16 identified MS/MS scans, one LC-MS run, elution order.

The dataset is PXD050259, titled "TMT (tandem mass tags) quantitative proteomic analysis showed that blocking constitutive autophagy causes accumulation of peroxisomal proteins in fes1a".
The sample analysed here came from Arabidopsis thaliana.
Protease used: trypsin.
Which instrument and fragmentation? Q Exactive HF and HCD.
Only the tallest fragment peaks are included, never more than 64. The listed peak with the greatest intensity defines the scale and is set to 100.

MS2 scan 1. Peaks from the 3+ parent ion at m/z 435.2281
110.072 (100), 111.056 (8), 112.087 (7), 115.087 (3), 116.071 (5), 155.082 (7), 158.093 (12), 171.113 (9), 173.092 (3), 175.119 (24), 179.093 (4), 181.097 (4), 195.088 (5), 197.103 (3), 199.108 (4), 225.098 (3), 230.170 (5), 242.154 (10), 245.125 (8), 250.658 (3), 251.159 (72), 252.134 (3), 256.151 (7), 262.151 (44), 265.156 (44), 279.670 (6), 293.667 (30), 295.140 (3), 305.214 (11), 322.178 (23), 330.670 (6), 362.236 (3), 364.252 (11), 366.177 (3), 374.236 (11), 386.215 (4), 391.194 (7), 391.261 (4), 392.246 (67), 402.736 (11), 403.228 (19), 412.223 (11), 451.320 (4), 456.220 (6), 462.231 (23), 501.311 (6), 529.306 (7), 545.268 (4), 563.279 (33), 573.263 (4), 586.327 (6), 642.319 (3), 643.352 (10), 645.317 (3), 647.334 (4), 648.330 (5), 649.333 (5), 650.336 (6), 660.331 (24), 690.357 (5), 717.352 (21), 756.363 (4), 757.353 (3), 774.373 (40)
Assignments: 110.072 (immonium H), 112.087 (immonium R-NH3), 155.082 (int. GP), 158.093 (y1-NH3), 171.113 (int. PT-CO), 173.092 (int. TA), 175.119 (y1), 181.097 (int. PT-H2O), 195.088 (int. HG), 199.108 (int. PT), 245.125 (y2-NH3), 256.151 (b2-H2O²⁺), 262.151 (y2), 265.156 (b2²⁺), 293.667 (b3²⁺), 305.214 (intact tag), 322.178 (b4²⁺), 330.670 (y6²⁺), 364.252 (a1), 391.194 (y3), 392.246 (b1), 412.223 (b6-H2O²⁺), 456.220 (y9²⁺), 462.231 (y4), 501.311 (a2), 529.306 (b2), 545.268 (y5-H2O), 563.279 (y5), 586.327 (b3), 642.319 (y6-H2O), 643.352 (b4), 660.331 (y6), 717.352 (y7), 756.363 (y8-H2O), 757.353 (y8-NH3), 774.373 (y8)
Top hit: [+304.2071]-SHGGPTAESR with an M+1 precursor
Assignment confidence: 99%
Bond coverage: 9 of 9
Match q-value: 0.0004

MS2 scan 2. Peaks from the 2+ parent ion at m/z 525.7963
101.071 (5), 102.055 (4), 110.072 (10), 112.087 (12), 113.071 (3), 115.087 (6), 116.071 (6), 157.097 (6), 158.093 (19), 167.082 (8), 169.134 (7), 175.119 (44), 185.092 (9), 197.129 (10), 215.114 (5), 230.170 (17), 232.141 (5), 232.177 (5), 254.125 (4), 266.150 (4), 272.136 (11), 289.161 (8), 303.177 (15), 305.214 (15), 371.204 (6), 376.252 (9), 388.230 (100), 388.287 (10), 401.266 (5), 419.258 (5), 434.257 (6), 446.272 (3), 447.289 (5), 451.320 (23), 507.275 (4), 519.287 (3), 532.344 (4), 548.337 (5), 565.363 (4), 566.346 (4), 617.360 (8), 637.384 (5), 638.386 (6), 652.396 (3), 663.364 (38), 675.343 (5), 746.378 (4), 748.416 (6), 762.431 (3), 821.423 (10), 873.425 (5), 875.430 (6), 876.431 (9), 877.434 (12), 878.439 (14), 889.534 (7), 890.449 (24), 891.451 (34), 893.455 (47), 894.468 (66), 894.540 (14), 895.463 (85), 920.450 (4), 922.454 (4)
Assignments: 112.087 (immonium R-NH3), 158.093 (y1-NH3), 175.119 (y1), 215.114 (y2-NH3), 232.141 (y2), 272.136 (y3-NH3), 289.161 (y3), 305.214 (intact tag), 371.204 (y4-NH3), 376.252 (b1), 388.230 (y4), 447.289 (b2), 548.337 (b3), 663.364 (b4), 675.343 (y7), 762.431 (b5)
Top hit: [+304.2071]-AATDVGGR
Assignment confidence: 99%
Bond coverage: 7 of 7
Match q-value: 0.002

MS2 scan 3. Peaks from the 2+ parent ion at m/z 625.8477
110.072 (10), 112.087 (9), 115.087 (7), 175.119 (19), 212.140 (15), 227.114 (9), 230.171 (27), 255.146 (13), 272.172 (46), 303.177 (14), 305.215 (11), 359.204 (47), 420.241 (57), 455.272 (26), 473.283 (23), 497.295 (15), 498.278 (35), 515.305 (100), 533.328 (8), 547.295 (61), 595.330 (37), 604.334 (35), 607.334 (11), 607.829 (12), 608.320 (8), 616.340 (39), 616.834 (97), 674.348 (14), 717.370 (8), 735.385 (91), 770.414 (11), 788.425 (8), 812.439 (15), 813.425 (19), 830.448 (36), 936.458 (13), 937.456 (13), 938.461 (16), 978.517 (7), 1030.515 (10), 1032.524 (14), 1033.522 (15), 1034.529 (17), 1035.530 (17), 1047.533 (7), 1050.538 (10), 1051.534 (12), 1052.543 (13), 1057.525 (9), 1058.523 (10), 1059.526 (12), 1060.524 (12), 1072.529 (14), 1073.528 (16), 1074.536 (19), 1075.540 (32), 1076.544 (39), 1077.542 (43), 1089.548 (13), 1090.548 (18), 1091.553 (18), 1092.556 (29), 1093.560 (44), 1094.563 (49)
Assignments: 112.087 (immonium R-NH3), 175.119 (y1), 255.146 (y2-NH3), 272.172 (y2), 305.215 (intact tag), 420.241 (b1), 497.295 (y4-H2O), 498.278 (y4-NH3), 515.305 (y4), 533.328 (b2), 616.340 (prec-H2O²⁺), 616.834 (prec-NH3²⁺), 717.370 (y6), 735.385 (b4), 812.439 (y7-H2O), 813.425 (y7-NH3), 830.448 (y7), 978.517 (b6)
Top hit: [+304.2071]-DISDSRPR with an M+1 precursor
Assignment confidence: 95%
Bond coverage: 5 of 7
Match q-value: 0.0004

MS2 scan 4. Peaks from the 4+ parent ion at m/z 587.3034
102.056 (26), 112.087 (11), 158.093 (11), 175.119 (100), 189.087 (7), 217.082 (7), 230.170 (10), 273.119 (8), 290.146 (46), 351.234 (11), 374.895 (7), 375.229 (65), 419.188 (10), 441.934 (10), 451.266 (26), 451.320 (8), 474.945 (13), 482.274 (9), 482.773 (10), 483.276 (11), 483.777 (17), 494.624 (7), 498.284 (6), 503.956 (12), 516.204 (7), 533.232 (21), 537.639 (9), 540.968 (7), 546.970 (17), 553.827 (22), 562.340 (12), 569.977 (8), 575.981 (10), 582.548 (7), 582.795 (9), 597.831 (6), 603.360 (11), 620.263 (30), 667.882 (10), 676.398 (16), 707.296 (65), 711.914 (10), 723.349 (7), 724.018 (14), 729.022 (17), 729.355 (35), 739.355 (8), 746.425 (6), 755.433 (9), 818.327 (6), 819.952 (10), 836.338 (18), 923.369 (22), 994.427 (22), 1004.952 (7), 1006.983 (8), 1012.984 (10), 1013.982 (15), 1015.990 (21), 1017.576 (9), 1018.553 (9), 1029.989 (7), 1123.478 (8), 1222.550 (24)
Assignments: 102.056 (immonium E), 112.087 (immonium R-NH3), 158.093 (y1-NH3), 175.119 (y1), 189.087 (int. SE-CO), 217.082 (int. SE), 273.119 (y2-NH3), 290.146 (y2), 375.229 (b4³⁺), 419.188 (y3), 451.266 (b6³⁺), 474.945 (b7³⁺), 503.956 (b8³⁺), 516.204 (y4-NH3), 533.232 (y4), 546.970 (b9³⁺), 553.827 (b4-NH3²⁺), 562.340 (b4²⁺), 575.981 (b10³⁺), 582.548 (prec-H2O⁴⁺), 582.795 (prec-NH3⁴⁺), 603.360 (b5-NH3²⁺), 620.263 (y5), 667.882 (b6-NH3²⁺), 676.398 (b6²⁺), 707.296 (y6), 711.914 (b7²⁺), 746.425 (b8-H2O²⁺), 755.433 (b8²⁺), 818.327 (y7-H2O), 819.952 (b9²⁺), 836.338 (y7), 923.369 (y8)
Top hit: [+304.2071]-K[+304.2071]RDDVEASESSNEDR with an M+1 precursor
Assignment confidence: 99%
Bond coverage: 10 of 14
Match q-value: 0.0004

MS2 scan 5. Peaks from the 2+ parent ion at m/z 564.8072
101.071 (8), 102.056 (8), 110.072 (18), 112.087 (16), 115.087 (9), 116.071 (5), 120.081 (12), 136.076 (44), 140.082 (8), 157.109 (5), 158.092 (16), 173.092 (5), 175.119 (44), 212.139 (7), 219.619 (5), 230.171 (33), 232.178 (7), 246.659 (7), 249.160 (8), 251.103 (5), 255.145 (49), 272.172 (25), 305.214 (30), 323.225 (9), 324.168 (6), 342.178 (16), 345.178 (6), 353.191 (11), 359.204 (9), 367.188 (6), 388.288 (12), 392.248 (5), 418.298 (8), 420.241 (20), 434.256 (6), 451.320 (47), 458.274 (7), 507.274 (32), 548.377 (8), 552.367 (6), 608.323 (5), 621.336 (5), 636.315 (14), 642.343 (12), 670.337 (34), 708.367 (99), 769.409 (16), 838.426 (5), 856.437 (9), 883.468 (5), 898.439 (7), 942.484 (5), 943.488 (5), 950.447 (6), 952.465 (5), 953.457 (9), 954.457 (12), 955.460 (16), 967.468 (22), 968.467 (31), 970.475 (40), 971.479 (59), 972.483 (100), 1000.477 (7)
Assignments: 112.087 (immonium R-NH3), 136.076 (immonium Y), 157.109 (y1-H2O), 158.092 (y1-NH3), 175.119 (y1), 251.103 (int. SY), 255.145 (y2-NH3), 272.172 (y2), 305.214 (intact tag), 342.178 (y3-NH3), 359.204 (y3), 392.248 (a1), 420.241 (b1), 458.274 (y4), 507.274 (b2), 621.336 (y5), 642.343 (a3), 670.337 (b3), 708.367 (y6), 769.409 (b4), 838.426 (b5-H2O), 856.437 (b5)
Top hit: [+304.2071]-DSYVSPR with an M+1 precursor
Assignment confidence: 99%
Bond coverage: 6 of 6
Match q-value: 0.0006

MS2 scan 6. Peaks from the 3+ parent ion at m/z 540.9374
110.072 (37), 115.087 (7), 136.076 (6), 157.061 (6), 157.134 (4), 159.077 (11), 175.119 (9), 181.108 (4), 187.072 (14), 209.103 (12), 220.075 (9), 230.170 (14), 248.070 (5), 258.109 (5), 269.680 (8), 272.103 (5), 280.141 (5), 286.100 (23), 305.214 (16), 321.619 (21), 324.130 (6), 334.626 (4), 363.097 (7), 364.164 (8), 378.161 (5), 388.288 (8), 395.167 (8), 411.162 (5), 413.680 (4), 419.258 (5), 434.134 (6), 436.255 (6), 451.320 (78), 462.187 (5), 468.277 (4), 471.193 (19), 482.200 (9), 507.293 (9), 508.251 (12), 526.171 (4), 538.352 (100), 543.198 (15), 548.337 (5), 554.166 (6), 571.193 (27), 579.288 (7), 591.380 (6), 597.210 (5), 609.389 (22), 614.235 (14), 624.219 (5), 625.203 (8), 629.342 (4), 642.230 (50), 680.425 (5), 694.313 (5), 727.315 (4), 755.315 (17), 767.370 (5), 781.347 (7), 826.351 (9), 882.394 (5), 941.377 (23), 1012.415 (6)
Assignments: 110.072 (immonium H), 159.077 (int. AS), 181.108 (int. AH-CO), 187.072 (int. DA), 209.103 (int. AH), 220.075 (a2), 248.070 (b2), 258.109 (int. ADA), 269.680 (y2²⁺), 280.141 (int. AHA), 286.100 (b5²⁺), 305.214 (intact tag), 321.619 (b6²⁺), 324.130 (int. DAH), 363.097 (b3), 378.161 (b7²⁺), 395.167 (int. DAHA), 411.162 (int. SDAH), 413.680 (b8²⁺), 434.134 (b4), 451.320 (y1), 462.187 (b9-H2O²⁺), 471.193 (b9²⁺), 538.352 (y2), 543.198 (a5), 571.193 (b5), 591.380 (y3-H2O), 609.389 (y3), 614.235 (a6), 624.219 (b6-H2O), 642.230 (b6), 680.425 (y4), 727.315 (a7), 755.315 (b7), 826.351 (b8), 941.377 (b9), 1012.415 (b10)
Top hit: C[+57.0215]SDAHAIADAASK[+304.2071]
Assignment confidence: 99%
Bond coverage: 11 of 12
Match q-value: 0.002

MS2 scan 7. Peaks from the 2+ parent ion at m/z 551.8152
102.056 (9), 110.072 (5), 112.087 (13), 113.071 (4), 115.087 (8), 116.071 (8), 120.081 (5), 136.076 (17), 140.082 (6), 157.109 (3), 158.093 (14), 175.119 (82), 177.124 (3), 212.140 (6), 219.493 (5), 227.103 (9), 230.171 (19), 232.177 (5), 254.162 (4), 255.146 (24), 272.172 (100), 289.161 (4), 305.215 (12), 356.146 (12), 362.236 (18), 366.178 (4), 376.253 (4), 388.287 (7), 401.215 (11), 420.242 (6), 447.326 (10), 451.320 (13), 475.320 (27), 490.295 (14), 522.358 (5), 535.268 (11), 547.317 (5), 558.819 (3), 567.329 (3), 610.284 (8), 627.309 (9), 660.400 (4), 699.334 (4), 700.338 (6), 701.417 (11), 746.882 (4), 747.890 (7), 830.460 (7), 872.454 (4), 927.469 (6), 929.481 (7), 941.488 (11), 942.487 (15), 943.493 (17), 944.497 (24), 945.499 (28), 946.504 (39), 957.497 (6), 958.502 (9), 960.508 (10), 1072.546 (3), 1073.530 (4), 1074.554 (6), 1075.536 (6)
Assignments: 102.056 (immonium E), 112.087 (immonium R-NH3), 157.109 (y1-H2O), 158.093 (y1-NH3), 175.119 (y1), 227.103 (int. PE), 254.162 (y2-H2O), 255.146 (y2-NH3), 272.172 (y2), 305.215 (intact tag), 356.146 (int. PEE), 362.236 (b1), 401.215 (y3), 447.326 (a2), 475.320 (b2), 610.284 (y5-NH3), 627.309 (y5), 701.417 (b4), 830.460 (b5)
Top hit: [+304.2071]-GIPEEPR with an M+1 precursor
Assignment confidence: 98%
Bond coverage: 5 of 6
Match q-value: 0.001

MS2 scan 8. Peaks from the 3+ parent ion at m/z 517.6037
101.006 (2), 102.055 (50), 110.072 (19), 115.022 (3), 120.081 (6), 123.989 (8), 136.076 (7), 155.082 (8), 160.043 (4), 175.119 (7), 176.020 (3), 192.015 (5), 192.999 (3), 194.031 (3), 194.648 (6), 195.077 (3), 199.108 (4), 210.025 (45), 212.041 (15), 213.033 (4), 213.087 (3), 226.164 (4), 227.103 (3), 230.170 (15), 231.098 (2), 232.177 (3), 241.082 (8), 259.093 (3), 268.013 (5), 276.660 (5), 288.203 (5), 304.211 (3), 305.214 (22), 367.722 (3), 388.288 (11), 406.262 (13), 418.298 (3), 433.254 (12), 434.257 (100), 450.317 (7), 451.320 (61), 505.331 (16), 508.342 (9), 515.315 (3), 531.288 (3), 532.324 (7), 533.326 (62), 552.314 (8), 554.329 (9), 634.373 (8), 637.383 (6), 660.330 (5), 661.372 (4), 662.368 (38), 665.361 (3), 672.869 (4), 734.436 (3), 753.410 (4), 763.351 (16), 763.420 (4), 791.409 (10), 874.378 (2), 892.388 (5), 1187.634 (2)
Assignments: 102.055 (immonium E), 110.072 (immonium H), 136.076 (immonium Y), 175.119 (y1), 288.203 (y2), 305.214 (intact tag), 418.298 (b1), 505.331 (a2), 515.315 (b2-H2O), 531.288 (y4), 533.326 (b2), 660.330 (y5), 753.410 (b4)
Top hit: [+304.2071]-IDYGHENEIR with an M+1 precursor
Assignment confidence: 99%
Bond coverage: 7 of 9
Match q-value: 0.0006

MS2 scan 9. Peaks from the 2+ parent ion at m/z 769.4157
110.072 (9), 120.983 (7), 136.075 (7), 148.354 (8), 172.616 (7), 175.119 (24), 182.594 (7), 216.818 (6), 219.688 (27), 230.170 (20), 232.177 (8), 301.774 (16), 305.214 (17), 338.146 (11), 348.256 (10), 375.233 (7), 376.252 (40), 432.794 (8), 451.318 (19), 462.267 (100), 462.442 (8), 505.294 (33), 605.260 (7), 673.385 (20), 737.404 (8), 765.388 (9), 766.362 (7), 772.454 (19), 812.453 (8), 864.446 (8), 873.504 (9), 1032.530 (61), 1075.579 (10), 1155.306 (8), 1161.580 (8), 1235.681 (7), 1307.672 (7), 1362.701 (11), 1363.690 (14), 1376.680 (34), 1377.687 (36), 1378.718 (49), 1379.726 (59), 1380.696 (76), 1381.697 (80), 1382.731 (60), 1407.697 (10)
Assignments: 175.119 (y1), 305.214 (intact tag), 348.256 (a1), 375.233 (y3), 376.252 (b1), 462.267 (y4), 505.294 (b2), 673.385 (b4), 765.388 (y7), 772.454 (b5), 864.446 (y8), 873.504 (b6), 1032.530 (y10), 1075.579 (b8), 1161.580 (y11), 1362.701 (b11)
Top hit: [+304.2071]-AEPAVTSDSLSR with an M+1 precursor
Assignment confidence: 99%
Bond coverage: 8 of 11
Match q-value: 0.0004

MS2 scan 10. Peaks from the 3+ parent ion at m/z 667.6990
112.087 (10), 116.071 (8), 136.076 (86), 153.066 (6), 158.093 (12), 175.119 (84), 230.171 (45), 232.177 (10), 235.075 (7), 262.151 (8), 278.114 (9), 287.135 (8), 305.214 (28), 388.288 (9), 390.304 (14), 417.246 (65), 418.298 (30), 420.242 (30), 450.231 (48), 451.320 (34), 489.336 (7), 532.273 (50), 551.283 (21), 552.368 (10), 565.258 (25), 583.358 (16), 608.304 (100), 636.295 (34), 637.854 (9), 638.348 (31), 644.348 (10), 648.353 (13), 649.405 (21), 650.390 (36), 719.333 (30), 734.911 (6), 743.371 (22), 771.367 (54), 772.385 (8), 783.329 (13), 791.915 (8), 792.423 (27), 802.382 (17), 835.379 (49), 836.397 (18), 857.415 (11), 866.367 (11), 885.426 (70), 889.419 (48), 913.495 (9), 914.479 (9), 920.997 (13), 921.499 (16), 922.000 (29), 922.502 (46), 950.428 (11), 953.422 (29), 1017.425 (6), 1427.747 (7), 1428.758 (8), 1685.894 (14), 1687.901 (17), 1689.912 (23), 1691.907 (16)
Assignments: 112.087 (immonium R-NH3), 158.093 (y1-NH3), 175.119 (y1), 287.135 (y2-NH3), 305.214 (intact tag), 390.304 (a1), 417.246 (y3), 418.298 (b1), 489.336 (b2), 532.273 (y4), 583.358 (b5²⁺), 734.911 (b8²⁺), 792.423 (b9²⁺), 835.379 (y7), 913.495 (b11²⁺)
Top hit: [+304.2071]-IAK[+304.2071]EDSTDDIER with an M+1 precursor
Assignment confidence: 99%
Bond coverage: 6 of 11
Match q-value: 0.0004

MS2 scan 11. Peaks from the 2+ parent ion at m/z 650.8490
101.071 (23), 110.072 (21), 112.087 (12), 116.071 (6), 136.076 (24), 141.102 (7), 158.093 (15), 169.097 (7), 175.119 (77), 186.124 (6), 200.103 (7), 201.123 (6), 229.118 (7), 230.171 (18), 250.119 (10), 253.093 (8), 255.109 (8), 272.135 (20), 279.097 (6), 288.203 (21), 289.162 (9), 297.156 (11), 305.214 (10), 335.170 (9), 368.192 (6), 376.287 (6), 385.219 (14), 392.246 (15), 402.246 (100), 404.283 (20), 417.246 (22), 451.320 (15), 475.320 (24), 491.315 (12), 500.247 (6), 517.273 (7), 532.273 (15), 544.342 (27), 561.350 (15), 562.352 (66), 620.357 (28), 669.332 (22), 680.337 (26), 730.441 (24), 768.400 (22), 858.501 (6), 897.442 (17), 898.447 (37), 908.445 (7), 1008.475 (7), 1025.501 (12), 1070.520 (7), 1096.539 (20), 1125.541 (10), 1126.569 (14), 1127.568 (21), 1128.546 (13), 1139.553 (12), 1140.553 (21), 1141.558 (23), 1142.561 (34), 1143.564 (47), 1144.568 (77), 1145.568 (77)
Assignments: 112.087 (immonium R-NH3), 136.076 (immonium Y), 158.093 (y1-NH3), 175.119 (y1), 272.135 (y2-NH3), 289.162 (y2), 305.214 (intact tag), 385.219 (y3-NH3), 392.246 (b1), 402.246 (y3), 491.315 (b2), 500.247 (y4-NH3), 517.273 (y4), 620.357 (b3), 680.337 (y5), 898.447 (b5), 908.445 (y7)
Top hit: [+304.2071]-SVEYDLNR with an M+1 precursor
Assignment confidence: 99%
Bond coverage: 7 of 7
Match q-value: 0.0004

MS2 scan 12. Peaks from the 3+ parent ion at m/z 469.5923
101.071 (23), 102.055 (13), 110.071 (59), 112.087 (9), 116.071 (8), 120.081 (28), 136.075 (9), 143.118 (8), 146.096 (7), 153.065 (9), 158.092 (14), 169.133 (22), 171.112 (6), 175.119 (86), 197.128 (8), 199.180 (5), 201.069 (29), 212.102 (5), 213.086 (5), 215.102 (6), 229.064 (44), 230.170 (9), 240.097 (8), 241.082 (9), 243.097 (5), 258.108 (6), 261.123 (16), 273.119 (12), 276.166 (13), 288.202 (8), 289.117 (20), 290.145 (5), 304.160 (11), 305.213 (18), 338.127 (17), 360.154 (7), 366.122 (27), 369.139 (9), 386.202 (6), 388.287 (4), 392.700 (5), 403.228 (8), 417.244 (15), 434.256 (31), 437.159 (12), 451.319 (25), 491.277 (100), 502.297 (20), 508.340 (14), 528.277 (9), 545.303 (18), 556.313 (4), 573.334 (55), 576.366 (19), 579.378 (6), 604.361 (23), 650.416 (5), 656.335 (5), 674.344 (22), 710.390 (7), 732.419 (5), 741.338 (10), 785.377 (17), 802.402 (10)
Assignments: 101.071 (immonium Q), 102.055 (immonium E), 112.087 (immonium R-NH3), 158.092 (y1-NH3), 175.119 (y1), 304.160 (y2), 305.213 (intact tag), 392.700 (y6-H2O²⁺), 417.244 (y3), 434.256 (b1), 491.277 (b2), 528.277 (y4-NH3), 545.303 (y4), 576.366 (a3), 604.361 (b3), 656.335 (y5-H2O), 674.344 (y5), 732.419 (b4), 785.377 (y6-NH3), 802.402 (y6)
Top hit: [+304.2071]-EGIQEQLER with an M+1 precursor
Assignment confidence: 99%
Bond coverage: 8 of 8
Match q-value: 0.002
Source protein: ATP synthase subunit alpha, chloroplastic (atpA, P56757)
Species: Arabidopsis thaliana

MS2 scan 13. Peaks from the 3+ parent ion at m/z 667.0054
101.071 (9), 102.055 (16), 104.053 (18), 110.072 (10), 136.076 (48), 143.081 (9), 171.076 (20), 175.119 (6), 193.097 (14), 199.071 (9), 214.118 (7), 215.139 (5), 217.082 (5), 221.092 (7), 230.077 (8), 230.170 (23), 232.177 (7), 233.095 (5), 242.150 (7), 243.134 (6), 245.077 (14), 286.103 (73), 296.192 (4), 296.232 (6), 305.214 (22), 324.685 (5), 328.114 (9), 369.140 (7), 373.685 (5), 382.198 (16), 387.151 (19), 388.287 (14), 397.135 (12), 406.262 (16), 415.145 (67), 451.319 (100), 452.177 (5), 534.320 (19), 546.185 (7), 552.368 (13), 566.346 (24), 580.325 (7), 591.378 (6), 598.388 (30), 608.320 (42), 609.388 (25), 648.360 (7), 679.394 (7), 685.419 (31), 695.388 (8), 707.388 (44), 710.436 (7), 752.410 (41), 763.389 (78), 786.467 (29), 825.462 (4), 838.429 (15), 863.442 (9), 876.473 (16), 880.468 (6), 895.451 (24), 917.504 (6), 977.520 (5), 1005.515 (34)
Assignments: 102.055 (immonium E), 104.053 (immonium M), 136.076 (immonium Y), 296.192 (y3-H2O²⁺), 305.214 (intact tag), 451.319 (y1), 552.368 (y2), 580.325 (a3), 591.378 (y3-H2O), 608.320 (b3), 609.388 (y3), 679.394 (a4), 707.388 (b4), 710.436 (y4), 825.462 (y5), 838.429 (b5), 895.451 (b6)
Top hit: [+304.2071]-SSEVMGYDDTGTK[+304.2071] with an M+1 precursor
Assignment confidence: 99%
Bond coverage: 9 of 12
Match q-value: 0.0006

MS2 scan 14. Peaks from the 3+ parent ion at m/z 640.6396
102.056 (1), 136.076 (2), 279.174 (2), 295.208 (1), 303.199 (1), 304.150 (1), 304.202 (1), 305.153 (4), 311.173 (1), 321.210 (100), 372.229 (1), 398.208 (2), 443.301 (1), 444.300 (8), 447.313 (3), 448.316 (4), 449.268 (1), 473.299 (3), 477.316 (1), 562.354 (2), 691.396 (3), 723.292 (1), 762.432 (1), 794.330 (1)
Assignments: 102.056 (immonium E), 136.076 (immonium Y), 449.268 (b2), 562.354 (b3), 691.396 (b4), 723.292 (y5), 762.432 (b5), 794.330 (y6)
Top hit: [+304.2071]-SGIEAAEYAC[+57.0215]EMQR with an M+1 precursor
Assignment confidence: 90%
Bond coverage: 6 of 13
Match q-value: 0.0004
Source protein: Glutamyl-tRNA(Gln) amidotransferase subunit B, chloroplastic/mitochondrial (GATB, Q9FV81)
Species: Arabidopsis thaliana

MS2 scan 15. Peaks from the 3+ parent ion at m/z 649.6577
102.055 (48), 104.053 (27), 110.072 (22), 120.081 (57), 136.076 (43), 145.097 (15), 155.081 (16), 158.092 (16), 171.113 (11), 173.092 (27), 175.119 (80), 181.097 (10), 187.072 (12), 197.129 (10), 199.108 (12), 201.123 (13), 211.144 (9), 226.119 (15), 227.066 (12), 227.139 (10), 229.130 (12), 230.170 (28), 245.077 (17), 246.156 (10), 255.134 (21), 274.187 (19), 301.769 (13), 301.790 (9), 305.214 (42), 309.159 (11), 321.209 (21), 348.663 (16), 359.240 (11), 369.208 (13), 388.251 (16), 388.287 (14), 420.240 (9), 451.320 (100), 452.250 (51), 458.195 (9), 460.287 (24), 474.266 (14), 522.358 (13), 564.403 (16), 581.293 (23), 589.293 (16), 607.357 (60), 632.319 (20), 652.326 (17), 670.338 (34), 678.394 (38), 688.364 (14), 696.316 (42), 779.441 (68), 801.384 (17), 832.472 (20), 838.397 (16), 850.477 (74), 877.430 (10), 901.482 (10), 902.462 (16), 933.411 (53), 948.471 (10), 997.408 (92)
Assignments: 102.055 (immonium E), 104.053 (immonium M), 120.081 (immonium F), 145.097 (int. AT-CO), 155.081 (int. AT-H2O), 158.092 (y1-NH3), 171.113 (int. VA), 173.092 (int. AT), 175.119 (y1), 187.072 (int. EG), 227.066 (int. ED-H2O), 229.130 (y2-NH3), 245.077 (int. ED), 246.156 (y2), 305.214 (intact tag), 359.240 (y3), 452.250 (b1), 460.287 (y4), 581.293 (b2), 607.357 (y5), 632.319 (b3-CH4SO), 678.394 (y6), 696.316 (b3), 779.441 (y7), 832.472 (y8-H2O), 850.477 (y8), 933.411 (b6-CH4SO), 997.408 (b6)
Top hit: [+304.2071]-M[+15.9949]EDEGDVATAFTLAR with an M+1 precursor
Assignment confidence: 99%
Bond coverage: 12 of 14
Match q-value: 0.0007

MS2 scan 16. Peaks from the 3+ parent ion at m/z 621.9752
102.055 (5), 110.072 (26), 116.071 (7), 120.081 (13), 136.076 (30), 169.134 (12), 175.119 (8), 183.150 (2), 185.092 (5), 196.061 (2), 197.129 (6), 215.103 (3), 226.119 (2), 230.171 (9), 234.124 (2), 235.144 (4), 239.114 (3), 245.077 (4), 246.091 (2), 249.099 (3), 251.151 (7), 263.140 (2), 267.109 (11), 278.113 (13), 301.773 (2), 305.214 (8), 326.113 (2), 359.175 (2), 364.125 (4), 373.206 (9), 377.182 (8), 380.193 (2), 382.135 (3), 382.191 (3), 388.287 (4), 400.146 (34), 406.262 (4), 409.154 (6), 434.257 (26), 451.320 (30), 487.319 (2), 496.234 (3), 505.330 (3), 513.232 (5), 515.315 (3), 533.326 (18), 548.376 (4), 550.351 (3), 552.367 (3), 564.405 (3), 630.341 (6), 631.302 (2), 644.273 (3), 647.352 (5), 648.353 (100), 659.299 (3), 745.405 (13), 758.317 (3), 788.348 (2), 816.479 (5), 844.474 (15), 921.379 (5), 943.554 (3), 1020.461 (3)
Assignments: 102.055 (immonium E), 110.072 (immonium H), 136.076 (immonium Y), 169.134 (int. PV-CO), 197.129 (int. PV), 215.103 (int. VD), 235.144 (int. VY-CO), 239.114 (int. HE-CO), 245.077 (y2-H2O), 246.091 (int. NM), 249.099 (int. HE-H2O), 251.151 (int. LH), 263.140 (int. VY), 267.109 (int. HE), 278.113 (int. YN), 305.214 (intact tag), 359.175 (int. NML), 377.182 (int. VYN), 380.193 (int. LHE), 382.135 (y3-H2O), 382.191 (int. MLH), 400.146 (y3), 406.262 (a1), 409.154 (int. YNM), 434.257 (b1), 496.234 (int. NMLH), 505.330 (a2), 513.232 (y4), 515.315 (b2-H2O), 533.326 (b2), 630.341 (b3-H2O), 644.273 (y5), 648.353 (b3), 745.405 (b4), 758.317 (y6), 816.479 (a5), 844.474 (b5), 921.379 (y7)
Top hit: [+304.2071]-EVDPVVYNMLHED
Assignment confidence: 99%
Bond coverage: 10 of 12
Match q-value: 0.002